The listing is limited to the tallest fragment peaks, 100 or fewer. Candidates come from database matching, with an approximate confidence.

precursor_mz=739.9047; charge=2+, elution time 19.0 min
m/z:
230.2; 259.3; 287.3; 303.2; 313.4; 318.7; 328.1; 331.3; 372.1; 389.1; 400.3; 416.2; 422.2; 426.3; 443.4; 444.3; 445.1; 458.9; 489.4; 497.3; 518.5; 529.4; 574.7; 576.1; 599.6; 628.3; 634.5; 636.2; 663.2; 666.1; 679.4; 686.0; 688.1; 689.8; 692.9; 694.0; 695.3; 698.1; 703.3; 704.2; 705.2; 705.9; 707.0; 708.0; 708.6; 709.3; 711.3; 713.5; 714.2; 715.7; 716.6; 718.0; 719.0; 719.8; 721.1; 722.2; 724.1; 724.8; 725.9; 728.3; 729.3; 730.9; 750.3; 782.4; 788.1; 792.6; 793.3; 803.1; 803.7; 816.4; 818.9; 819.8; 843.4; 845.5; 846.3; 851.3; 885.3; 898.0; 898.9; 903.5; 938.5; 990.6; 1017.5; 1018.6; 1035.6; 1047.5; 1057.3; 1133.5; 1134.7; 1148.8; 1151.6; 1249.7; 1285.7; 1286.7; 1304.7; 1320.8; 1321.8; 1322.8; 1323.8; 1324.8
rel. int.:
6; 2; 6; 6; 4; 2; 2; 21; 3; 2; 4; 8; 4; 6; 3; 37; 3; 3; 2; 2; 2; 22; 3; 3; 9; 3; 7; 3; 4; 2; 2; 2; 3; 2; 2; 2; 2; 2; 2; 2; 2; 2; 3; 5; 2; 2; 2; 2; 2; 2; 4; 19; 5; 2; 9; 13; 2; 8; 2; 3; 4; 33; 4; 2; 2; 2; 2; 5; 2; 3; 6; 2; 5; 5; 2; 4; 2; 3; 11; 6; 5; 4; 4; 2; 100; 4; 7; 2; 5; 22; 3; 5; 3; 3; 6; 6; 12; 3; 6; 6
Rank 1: [TMT6plex]-TLPSTSSSGSK[Acetyl]R (firm)
Modifications: a TMT 6/10/11-plex tag on the N-terminus and acetylation on K11
Formula: C58[13C]4H108N17[15N]O23
Calculated monoisotopic mass: 1477.7939 Da
Backbone bonds with an ion: 8 of 11
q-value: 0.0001
Protein's organism: Homo sapiens
Neutral mass: 1477.795 Da
Residues the ladder does not order: S4-S7
Identified fragments:
y(9)	938.5
y(10)	1035.6
y(11)	1148.8
b(1)	331.3
b(2)	444.3
b(7)	903.5
b(8)	990.6
b(9)	1047.5
b(10)	1134.7
b(11)	1304.7
y(10)-H2O	1017.5
b(11)-H2O	1286.7
a(1)	303.2
a(2)	416.2
p-H2O++	730.9
b(2) M+1	445.1
y(10)-H2O M+1	1018.6

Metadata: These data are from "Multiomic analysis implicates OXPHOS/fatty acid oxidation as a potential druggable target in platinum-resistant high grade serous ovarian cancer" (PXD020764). The analysed material came from Homo sapiens. The sample: material: cells; health: high grade serous ovarian cancer; extract: acetyl-lysine peptide enrichment (acetylome); multiplexed conditions: cell line pairs (platinum-sensitive and resistant), carboplatin 8 h, 24 h or vehicle, plus bridge channel. Proteins were subjected to digestion with trypsin. Setup: Orbitrap Fusion, CID. Fragment tolerance: 0.5 m/z.